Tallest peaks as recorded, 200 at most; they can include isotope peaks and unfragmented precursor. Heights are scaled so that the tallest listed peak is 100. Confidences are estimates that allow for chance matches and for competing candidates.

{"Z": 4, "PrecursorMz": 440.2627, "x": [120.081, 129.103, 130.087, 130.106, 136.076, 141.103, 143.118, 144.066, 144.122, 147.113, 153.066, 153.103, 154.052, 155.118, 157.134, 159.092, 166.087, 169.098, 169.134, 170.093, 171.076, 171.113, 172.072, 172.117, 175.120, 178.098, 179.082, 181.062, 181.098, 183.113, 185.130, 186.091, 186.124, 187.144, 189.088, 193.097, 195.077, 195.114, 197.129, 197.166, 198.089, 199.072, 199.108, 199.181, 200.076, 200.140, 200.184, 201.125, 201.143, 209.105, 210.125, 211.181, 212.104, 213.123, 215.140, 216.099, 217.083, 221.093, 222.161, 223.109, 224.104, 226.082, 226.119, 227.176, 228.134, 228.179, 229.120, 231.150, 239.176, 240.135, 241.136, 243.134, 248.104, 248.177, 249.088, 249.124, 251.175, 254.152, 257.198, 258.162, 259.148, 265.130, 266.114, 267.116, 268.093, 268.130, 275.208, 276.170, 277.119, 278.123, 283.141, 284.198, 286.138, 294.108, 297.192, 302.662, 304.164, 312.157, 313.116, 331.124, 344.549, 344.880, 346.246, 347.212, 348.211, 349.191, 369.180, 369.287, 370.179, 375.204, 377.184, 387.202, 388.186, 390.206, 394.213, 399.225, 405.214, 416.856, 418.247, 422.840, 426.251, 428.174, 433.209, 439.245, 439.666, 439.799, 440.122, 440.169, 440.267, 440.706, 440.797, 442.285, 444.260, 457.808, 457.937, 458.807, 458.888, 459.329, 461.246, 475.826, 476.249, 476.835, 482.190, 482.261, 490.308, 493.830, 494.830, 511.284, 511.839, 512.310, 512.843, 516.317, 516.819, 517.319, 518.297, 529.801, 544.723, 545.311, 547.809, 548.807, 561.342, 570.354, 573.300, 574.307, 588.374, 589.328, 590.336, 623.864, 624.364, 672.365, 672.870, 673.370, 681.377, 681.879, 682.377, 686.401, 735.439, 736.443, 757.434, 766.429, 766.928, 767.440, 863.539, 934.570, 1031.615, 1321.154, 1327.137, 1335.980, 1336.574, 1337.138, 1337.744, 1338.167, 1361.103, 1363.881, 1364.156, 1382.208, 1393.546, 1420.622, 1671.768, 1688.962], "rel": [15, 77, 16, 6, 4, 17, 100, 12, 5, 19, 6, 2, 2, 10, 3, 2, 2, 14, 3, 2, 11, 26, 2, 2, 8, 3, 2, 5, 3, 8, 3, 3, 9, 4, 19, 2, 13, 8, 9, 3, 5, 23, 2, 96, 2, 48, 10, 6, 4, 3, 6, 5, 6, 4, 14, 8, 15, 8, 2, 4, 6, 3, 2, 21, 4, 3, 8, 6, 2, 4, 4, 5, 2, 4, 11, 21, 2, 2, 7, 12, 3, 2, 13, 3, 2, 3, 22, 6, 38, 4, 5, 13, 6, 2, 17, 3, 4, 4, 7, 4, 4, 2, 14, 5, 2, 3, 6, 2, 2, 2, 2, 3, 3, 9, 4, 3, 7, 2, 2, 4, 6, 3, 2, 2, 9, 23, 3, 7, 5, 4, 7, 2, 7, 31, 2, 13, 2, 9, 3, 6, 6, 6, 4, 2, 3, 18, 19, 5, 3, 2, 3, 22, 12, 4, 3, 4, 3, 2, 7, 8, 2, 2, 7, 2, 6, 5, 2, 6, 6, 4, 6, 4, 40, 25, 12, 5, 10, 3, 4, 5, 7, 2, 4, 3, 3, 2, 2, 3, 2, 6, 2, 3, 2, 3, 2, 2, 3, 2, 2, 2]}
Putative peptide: IIGIDTNPAKFEIAKK
Certainty: very strong, 99%
Monoisotopic mass: 1757.0087 Da; Error: +7.4 ppm; Matched intensity: 37%; Bond coverage: 13 of 15; Source protein: Alcohol dehydrogenase-like C-terminal domain-containing protein (MGAL_10B040355, A0A8B6EK77); Location: 60-75; Taxon: Mytilus galloprovincialis
Annotation: 199.181 a_2, 129.103 y_1-H2O, 681.377 y_12++, 681.879 y_12++ isotope, 516.317 y_9++, 275.208 y_2, 227.176 b_2, 147.113 y_1, 297.192 int PAK, 130.087 y_1-NH3, 120.081 immonium F, 346.246 y_3, 284.198 b_3, 516.819 y_9++ isotope, 682.377 y_12++ 2nd isotope, 200.184 a_2 isotope, 735.439 y_6, 459.329 y_4, 390.206 int FEI, 444.260 int PAKF, 257.198 y_2-H2O, 313.116 int DTN-H2O, 766.928 y_14++ isotope, 405.214 int KFE, 623.864 y_11++, 588.374 y_5, 286.138 int GID, 624.364 y_11++ isotope, 130.106 y_1-H2O isotope, 476.249 int AKFE, 672.870 y_12-NH3++, 766.429 y_14++, 511.284 y_14+++, 283.141 int NPA, 344.549 y_9+++, 863.539 y_7, 672.365 y_12-H2O++, 331.124 int DTN, 517.319 y_9++ 2nd isotope, 673.370 y_12-NH3++ isotope, 399.225 int IGID, 736.443 y_6 isotope, 387.202 int KFE-H2O, 228.179 b_2 isotope, 934.570 y_8, 518.297 int KFEI, 512.310 b_5, 344.880 y_9+++ isotope

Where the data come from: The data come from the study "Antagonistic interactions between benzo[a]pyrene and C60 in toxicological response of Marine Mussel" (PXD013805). Organism: Mytilus galloprovincialis. Sample conditions: material: digestive gland. Protein cleavage by trypsin. The instrument was LTQ Orbitrap Velos.